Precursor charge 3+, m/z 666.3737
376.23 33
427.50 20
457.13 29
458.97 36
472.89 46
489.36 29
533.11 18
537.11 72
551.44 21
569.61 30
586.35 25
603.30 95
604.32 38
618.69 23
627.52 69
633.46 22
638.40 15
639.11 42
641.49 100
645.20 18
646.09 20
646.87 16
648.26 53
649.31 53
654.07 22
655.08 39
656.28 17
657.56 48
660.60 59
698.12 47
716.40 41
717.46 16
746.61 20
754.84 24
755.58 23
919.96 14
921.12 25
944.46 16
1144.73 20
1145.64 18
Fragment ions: y1 = 376.23; y5++ = 427.50; y2 = 489.36; y3-NH3 = 586.35; y3 = 603.30; y3 isotope = 604.32; b9++ = 641.49; precursor-H2O+++ = 660.60; b10++ = 698.12; y4 = 716.40; y4 isotope = 717.46; b11++ = 754.84; b8 = 1144.73
Candidate peptides:
1. (+229.16)-EGVK(+42.01)TENDHINLK(+229.16) 90%
PTMs: a TMT 6/10/11-plex tag on the N-terminus, acetylation on K4 and a TMT 6/10/11-plex tag on K13
Chemical formula: C81[13C]8H147N21[15N]2O28
Monoisotopic mass: 1996.0995 Da
Share of listed intensity explained: 40%
Backbone bonds with an ion: 5 of 12
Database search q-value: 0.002
Protein's organism: Homo sapiens
Observed mass: 1996.099 Da

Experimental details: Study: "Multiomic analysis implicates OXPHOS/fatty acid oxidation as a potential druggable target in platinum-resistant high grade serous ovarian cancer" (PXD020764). Sample species: Homo sapiens. The sample: material: cells; health: high grade serous ovarian cancer; extract: acetyl-lysine peptide enrichment (acetylome); multiplexed conditions: cell line pairs (platinum-sensitive and resistant), carboplatin 8 h, 24 h or vehicle, plus bridge channel. Proteins were subjected to digestion with trypsin. Acquisition details: instrument Orbitrap Fusion, fragmentation CID. Fragment m/z values are accurate only to about 0.5.